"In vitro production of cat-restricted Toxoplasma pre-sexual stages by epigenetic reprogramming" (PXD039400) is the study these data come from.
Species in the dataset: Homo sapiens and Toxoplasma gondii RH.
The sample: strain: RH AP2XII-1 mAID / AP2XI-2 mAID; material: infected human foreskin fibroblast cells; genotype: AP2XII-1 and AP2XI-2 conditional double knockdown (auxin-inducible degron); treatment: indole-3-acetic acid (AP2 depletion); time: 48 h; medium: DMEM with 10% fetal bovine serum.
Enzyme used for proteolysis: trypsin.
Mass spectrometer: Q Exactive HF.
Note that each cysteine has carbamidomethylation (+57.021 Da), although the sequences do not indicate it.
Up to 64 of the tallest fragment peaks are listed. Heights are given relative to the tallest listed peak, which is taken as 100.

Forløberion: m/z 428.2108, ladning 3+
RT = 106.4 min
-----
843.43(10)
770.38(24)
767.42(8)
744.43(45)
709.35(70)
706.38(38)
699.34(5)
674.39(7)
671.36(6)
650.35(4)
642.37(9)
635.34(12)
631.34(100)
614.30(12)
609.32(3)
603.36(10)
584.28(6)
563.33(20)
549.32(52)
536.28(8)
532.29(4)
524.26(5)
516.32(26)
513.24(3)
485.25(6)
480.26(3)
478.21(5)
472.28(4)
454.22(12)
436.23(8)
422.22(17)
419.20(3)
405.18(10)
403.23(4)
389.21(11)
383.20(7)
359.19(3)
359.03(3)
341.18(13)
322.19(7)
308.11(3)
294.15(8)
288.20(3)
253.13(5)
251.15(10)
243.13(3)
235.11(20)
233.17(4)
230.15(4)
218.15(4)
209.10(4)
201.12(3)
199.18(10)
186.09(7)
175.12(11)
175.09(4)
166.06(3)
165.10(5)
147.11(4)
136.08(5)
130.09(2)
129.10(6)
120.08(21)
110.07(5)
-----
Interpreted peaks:
y1 147.11
y2 294.15
y4 536.28
y5 699.34
y6 770.38
y7^2 454.22
b4 513.24
b5 584.28
y1-H2O 129.10
y1-NH3 130.09
y2-CH4SO 230.15
y3-CH4SO 359.19
y3-H2O 405.18
y4-CH4SO 472.28
y5-CH4SO 635.34
y6-CH4SO 706.38
y7-CH4SO 843.43
y7-CH4SO^2 422.22
a2 235.11
a4 485.25
Imm-H 110.07
Imm-F 120.08
Imm-Y 136.08
Peptide: DFIHAYIEM(ox)K, 99%
PTMs: oxidation on M9
Molecular formula: C59H87N13O17S
Calculated monoisotopic mass: 1281.6064 Da
Error: +3.3 ppm
Explained intensity: 31%
Bond coverage: 6 of 9
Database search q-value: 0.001
From protein: Lengsin (BN1205_020740, B6KDM7)